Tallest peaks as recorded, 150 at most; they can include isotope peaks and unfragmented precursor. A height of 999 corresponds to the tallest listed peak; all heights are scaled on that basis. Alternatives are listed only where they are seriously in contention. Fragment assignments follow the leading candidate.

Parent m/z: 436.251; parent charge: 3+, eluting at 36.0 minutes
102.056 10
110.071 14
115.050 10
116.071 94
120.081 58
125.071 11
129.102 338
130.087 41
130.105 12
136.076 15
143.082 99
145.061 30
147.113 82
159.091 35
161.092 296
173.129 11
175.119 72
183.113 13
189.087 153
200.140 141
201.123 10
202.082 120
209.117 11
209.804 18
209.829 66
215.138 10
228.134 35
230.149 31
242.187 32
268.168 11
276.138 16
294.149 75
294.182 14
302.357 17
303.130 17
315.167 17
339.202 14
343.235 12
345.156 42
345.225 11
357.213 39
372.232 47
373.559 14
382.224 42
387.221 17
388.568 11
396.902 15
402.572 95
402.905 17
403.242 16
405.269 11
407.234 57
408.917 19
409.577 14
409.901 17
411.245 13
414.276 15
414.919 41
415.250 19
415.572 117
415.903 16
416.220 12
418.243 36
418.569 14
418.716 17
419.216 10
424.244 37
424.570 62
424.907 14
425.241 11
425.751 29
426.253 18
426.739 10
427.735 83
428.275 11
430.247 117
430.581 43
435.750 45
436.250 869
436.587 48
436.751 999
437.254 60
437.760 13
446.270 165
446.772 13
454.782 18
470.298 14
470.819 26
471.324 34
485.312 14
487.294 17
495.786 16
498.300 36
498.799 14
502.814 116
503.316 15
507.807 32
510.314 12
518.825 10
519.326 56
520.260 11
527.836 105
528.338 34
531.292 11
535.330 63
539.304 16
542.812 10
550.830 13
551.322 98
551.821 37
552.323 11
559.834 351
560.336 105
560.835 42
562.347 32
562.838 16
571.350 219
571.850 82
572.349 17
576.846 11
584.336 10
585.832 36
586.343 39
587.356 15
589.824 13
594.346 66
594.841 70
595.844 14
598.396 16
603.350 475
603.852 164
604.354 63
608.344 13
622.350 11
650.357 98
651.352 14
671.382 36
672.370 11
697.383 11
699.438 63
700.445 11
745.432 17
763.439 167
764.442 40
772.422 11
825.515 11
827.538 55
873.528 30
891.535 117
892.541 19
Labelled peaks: 147.113: y1, 294.149: y2, 407.234: y3, 535.330: y4, 268.168: y4^2, 650.357: y5, 763.439: y6, 382.224: y6^2, 891.535: y7, 446.270: y7^2, 502.814: y8^2, 559.834: y9^2, 373.559: y9^3, 603.350: y10^2, 402.572: y10^3, 189.087: b2, 303.130: b3, 416.220: b4, 772.422: b7, 129.102: y1-H2O, 130.087: y1-NH3, 230.149: y2-CH4SO, 276.138: y2-H2O, 343.235: y3-CH4SO, 699.438: y6-CH4SO, 745.432: y6-H2O, 827.538: y7-CH4SO, 873.528: y7-H2O, 527.836: y9-CH4SO^2, 550.830: y9-H2O^2, 551.322: y9-NH3^2, 571.350: y10-CH4SO^2, 594.346: y10-H2O^2, 594.841: y10-NH3^2, 498.300: b9-H2O^2, 161.092: a2, 414.919: p-CH4SO^3, 430.247: p-H2O^3, 436.250: p^3, 200.140: int. NI-CO, 202.082: int. SN, 228.134: int. NI, 242.187: int. IK, 315.167: int. SNI, 357.213: int. KLD, 470.298: int. IKLD, 485.312: int. KLDK, 130.105: y1-H2O+i, 402.905: y10^3+i, 403.242: y10^3+2i, 415.250: p-CH4SO^3+i, 430.581: p-H2O^3+i, 436.587: p^3+i, 446.772: y7^2+i, 498.799: b9-H2O^2+i, 503.316: y8^2+i, 528.338: y9-CH4SO^2+i, 551.821: y9-NH3^2+i, 552.323: y9-NH3^2+2i, 560.336: y9^2+i, 560.835: y9^2+2i, 571.850: y10-CH4SO^2+i, 572.349: y10-CH4SO^2+2i, 603.852: y10^2+i, 604.354: y10^2+2i, 700.445: y6-CH4SO+i, 764.442: y6+i, 892.541: y7+i
Assignment: TSNIKLDKIM(ox)K - 0.99
Monoisotopic mass: 1305.7326 Da
Cleavages seen: 10 of 10
Protein's organism: Homo sapiens
Precursor neutral mass: 1305.731 Da
Order not shown by the fragments: none

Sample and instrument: Origin (species): Homo sapiens. Experimental condition: material: cultured breast cancer cells. Enzyme used for proteolysis: trypsin. Fragmented by HCD.